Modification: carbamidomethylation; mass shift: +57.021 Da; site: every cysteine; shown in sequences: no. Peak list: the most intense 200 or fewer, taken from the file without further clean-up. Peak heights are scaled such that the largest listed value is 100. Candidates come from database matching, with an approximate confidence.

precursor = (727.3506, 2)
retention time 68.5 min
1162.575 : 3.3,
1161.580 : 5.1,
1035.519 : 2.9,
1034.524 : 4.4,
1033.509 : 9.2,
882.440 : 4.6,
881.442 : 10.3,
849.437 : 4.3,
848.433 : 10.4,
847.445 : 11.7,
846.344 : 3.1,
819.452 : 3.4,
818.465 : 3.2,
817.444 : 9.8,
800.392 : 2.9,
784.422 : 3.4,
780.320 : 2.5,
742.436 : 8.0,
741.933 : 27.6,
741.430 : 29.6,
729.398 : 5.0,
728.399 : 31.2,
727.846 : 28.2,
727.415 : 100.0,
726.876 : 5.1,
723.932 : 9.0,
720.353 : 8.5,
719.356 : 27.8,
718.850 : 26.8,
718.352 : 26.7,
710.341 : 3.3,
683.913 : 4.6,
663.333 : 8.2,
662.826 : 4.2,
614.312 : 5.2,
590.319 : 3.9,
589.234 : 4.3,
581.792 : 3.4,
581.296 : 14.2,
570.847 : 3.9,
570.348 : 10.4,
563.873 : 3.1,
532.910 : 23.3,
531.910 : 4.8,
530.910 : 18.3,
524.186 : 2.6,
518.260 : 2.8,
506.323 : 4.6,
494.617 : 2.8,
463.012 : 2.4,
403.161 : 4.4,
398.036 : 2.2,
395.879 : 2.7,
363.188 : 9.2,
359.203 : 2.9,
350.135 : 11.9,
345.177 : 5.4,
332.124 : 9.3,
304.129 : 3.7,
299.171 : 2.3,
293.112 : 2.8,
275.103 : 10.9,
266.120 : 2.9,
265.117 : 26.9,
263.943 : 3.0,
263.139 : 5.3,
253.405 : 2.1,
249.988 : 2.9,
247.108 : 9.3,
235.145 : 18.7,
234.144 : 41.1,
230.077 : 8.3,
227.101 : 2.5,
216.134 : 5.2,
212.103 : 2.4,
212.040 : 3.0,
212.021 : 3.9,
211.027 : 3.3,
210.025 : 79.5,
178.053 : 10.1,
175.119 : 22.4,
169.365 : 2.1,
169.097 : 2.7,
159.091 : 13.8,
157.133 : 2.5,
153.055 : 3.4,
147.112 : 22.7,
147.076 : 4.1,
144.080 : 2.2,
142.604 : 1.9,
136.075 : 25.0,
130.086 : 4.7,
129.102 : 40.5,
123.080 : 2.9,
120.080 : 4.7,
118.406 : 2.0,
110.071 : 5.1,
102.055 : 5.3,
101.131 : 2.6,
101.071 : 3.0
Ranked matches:
- EYGAWKQ(deam)QVESK, probability 0.90
- EYGAWKQQ(deam)VESK, probability 0.05
These differ only in where the modification sits.
Mods: deamidation on Q7; Elemental formula: C65H96N16O22; Theoretical neutral mass: 1452.6885 Da; Precursor error: -1.3 ppm; Backbone bonds with an ion: 10 of 11; Order not shown by the fragments: Q8-V9
Peak identities (top candidate): 101.071 Q immonium, 102.055 a1, 129.102 y1-H2O, 130.086 y1-NH3, 136.075 Y immonium, 147.112 y1, 159.091 W immonium, 216.134 y2-H2O, 234.144 y2, 265.117 a2, 266.120 a2 isotope, 275.103 b2-H2O, 293.112 b2, 332.124 b3-H2O, 345.177 y3-H2O, 350.135 b3, 363.188 y3, 403.161 b4-H2O, 581.296 y10++, 581.792 y10++ isotope, 589.234 b5-H2O, 590.319 y5, 662.826 y11++, 718.352 precursor-H2O++, 718.850 precursor-NH3++, 719.356 y6, 720.353 y6 isotope, 847.445 y7, 1033.509 y8, 1161.580 y10, 1162.575 y10 isotope

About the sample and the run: Origin (species): Homo sapiens. Sample conditions: strain: primary erythroid progenitor (CFU-E) cells; material: whole cell lysate; clinical group: healthy donor; treatment: unstimulated, growth factor deprived; method: label-free LC-MS/MS, Q Exactive. The proteins were cleaved with trypsin. Peptides were fragmented with HCD.